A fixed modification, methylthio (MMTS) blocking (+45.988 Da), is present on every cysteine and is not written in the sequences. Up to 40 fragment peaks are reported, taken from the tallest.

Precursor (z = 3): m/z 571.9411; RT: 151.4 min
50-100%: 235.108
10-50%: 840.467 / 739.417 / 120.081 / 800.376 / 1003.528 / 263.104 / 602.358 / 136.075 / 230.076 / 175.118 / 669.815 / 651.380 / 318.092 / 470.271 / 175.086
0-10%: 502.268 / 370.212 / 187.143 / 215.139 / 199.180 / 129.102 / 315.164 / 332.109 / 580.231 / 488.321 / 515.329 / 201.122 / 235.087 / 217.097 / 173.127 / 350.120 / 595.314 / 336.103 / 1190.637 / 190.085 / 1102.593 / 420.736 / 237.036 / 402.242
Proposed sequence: DFICSVYTHSLNLR
Estimated probability: 99%
Other contenders: none found
Modified residues: only the fixed ones
Elemental formula: C75H116N20O22S2
Mass error: +0.0 ppm
Share of listed intensity explained: 76%
Protein match: U1 SNP1-associating protein 1 (USA1, Q03714)
Position in protein: 289-302
Species: Saccharomyces cerevisiae
Precursor neutral mass: 1712.801 Da
Order not shown by the fragments: D1-F2, N12-L13
Labelled peaks: immonium F (120.081); immonium Y (136.075); internal SL-CO (173.127); y1 (175.118); internal SL (201.122); a2 (235.108); internal CS (237.036); b2 (263.104); internal SLN (315.164); internal CSV-H2O (318.092); internal ICS-H2O (332.109); internal CSV (336.103); internal ICS (350.120); y6^2 (370.212); y3 (402.242); y7^2 (420.736); y8^2 (502.268); y4 (515.329); y10^2 (595.314); y5 (602.358); y11^2 (669.815); y6 (739.417); y7 (840.467); y8 (1003.528); y9 (1102.593)
Probably co-isolated: DGGLCYLLSR/2 at m/z 571.77, with b3 (230.076); y4 (488.321); y5 (651.380); y6 (800.376)

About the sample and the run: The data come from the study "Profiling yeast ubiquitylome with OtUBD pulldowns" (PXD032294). organism=Saccharomyces cerevisiae. Peptides were generated by digestion with trypsin. The experiment used Q Exactive as its mass spectrometer.